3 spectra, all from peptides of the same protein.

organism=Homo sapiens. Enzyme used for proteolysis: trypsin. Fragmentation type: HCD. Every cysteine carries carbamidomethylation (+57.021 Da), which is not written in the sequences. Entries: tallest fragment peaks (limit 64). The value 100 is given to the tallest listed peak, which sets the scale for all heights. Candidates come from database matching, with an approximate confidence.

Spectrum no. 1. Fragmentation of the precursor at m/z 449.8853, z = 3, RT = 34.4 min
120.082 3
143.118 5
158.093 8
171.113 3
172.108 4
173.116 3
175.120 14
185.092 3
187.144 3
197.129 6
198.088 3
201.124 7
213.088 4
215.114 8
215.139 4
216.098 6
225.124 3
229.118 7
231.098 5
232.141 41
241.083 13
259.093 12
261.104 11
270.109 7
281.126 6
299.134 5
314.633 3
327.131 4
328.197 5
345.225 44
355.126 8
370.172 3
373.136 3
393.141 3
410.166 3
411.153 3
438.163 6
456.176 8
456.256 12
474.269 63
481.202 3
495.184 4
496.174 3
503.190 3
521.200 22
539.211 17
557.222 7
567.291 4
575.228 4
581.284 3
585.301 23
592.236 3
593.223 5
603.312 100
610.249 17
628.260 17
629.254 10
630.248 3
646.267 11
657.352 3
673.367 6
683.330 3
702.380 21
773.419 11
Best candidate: EENTTAVEEIGR - almost certain, 99%
Assignments: 175.120 y1 | 232.141 y2 | 345.225 y3 | 173.116 y3++ | 474.269 y4 | 603.312 y5 | 702.380 y6 | 773.419 y7 | 259.093 b2 | 373.136 b3 | 575.228 b5 | 646.267 b6 | 158.093 y1-NH3 | 215.114 y2-NH3 | 328.197 y3-NH3 | 456.256 y4-H2O | 585.301 y5-H2O | 241.083 b2-H2O | 355.126 b3-H2O | 456.176 b4-H2O | 557.222 b5-H2O | 628.260 b6-H2O | 231.098 a2 | 143.118 internal-AV-CO | 171.113 internal-AV | 198.088 internal-NT-H2O | 201.124 internal-VE-CO | 216.098 internal-NT | 229.118 internal-VE

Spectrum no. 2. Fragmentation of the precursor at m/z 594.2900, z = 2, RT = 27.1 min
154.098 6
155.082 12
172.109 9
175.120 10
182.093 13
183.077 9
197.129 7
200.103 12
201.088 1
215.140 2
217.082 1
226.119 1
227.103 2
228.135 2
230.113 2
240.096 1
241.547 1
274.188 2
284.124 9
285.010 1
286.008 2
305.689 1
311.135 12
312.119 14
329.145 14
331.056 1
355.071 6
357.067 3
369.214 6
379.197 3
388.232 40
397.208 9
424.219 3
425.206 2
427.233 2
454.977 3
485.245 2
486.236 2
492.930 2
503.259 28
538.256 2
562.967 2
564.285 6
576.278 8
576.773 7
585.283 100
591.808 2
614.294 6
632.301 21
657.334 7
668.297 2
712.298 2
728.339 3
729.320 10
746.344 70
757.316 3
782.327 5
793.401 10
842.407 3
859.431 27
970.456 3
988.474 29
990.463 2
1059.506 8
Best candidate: QAEINEN[+0.9840]NVR - almost certain, 98%
Assignments: 175.120 y1 | 274.188 y2 | 388.232 y3 | 503.259 y4 | 632.301 y5 | 746.344 y6 | 859.431 y7 | 988.474 y8 | 1059.506 y9 | 200.103 b2 | 329.145 b3 | 485.245 y4-H2O | 486.236 y4-NH3 | 614.294 y5-H2O | 728.339 y6-H2O | 729.320 y6-NH3 | 842.407 y7-NH3 | 970.456 y8-H2O | 182.093 b2-H2O | 183.077 b2-NH3 | 311.135 b3-H2O | 312.119 b3-NH3 | 424.219 b4-H2O | 425.206 b4-NH3 | 668.297 b6-NH3 | 782.327 b7-H2O | 172.109 a2 | 585.283 prec-H2O++ | 201.088 internal-AE | 228.135 internal-IN

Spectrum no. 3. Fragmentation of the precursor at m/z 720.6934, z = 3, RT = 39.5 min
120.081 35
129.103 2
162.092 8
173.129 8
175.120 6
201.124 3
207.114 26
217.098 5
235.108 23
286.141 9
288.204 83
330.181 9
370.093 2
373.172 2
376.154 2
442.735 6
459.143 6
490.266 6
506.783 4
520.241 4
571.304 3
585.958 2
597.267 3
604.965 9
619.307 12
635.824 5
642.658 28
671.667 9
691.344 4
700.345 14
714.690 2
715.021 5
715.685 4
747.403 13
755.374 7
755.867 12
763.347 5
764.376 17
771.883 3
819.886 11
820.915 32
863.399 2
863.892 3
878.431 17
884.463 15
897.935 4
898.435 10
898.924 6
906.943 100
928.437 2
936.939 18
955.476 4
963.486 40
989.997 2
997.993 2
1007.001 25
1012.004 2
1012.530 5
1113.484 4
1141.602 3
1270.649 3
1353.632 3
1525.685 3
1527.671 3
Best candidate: FSIGDLQEEEKHKESDLR - almost certain, 99%
Assignments: 175.120 y1 | 288.204 y2 | 490.266 y4 | 619.307 y5 | 747.403 y6 | 884.463 y7 | 442.735 y7++ | 506.783 y8++ | 1141.602 y9 | 571.304 y9++ | 1270.649 y10 | 635.824 y10++ | 700.345 y11++ | 764.376 y12++ | 820.915 y13++ | 878.431 y14++ | 906.943 y15++ | 604.965 y15+++ | 963.486 y16++ | 642.658 y16+++ | 1007.001 y17++ | 671.667 y17+++ | 235.108 b2 | 520.241 b5 | 936.939 b16++ | 691.344 y11-H2O++ | 755.374 y12-H2O++ | 755.867 y12-NH3++ | 897.935 y15-H2O++ | 898.435 y15-NH3++ | 997.993 y17-H2O++ | 217.098 b2-H2O | 330.181 b3-H2O | 207.114 a2 | 714.690 prec-H2O+++ | 715.021 prec-NH3+++ | 173.129 internal-SI-CO | 201.124 internal-SI | 286.141 internal-IGD | 373.172 internal-SIGD | 120.081 Imm-F

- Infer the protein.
  MAP3K12-binding inhibitory protein 1 (MBIP, Q9NS73).

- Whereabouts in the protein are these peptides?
  EENTTAVEEIGR (95-106), FSIGDLQEEEKHKESDLR (119-136), QAEINENNVR (171-180).

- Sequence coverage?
  The peptides cover 40 of the 344 residues, i.e. 12%.